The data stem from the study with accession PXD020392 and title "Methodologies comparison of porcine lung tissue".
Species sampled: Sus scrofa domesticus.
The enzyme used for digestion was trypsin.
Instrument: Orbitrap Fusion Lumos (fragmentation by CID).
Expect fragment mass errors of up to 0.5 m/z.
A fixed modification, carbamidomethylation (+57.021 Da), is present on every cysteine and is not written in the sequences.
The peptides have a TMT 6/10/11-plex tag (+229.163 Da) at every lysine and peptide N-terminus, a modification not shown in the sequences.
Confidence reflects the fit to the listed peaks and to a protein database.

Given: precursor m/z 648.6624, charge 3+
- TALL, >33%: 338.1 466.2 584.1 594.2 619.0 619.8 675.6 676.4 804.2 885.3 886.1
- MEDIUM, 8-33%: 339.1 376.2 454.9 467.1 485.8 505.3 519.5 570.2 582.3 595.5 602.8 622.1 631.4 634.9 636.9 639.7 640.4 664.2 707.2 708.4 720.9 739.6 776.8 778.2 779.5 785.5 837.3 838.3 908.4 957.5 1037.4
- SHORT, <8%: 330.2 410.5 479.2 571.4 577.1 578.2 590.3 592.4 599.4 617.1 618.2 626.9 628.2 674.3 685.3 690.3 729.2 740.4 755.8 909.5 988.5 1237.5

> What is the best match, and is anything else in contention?
FMETVAEEALQQYR
Probability correct: 0.99

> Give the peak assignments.
338.1  y2
466.2  y3
467.1  y3 M+1
519.5  b7^2
577.1  y4-17
584.1  b8^2
594.2  y4
619.8  b9^2
675.6  b10^2
690.3  y5-17
707.2  y5
708.4  y5 M+1
778.2  y6
804.2  b12^2
837.3  b5
885.3  b13^2
908.4  b6
909.5  b6 M+1
1037.4  b7
1237.5  b9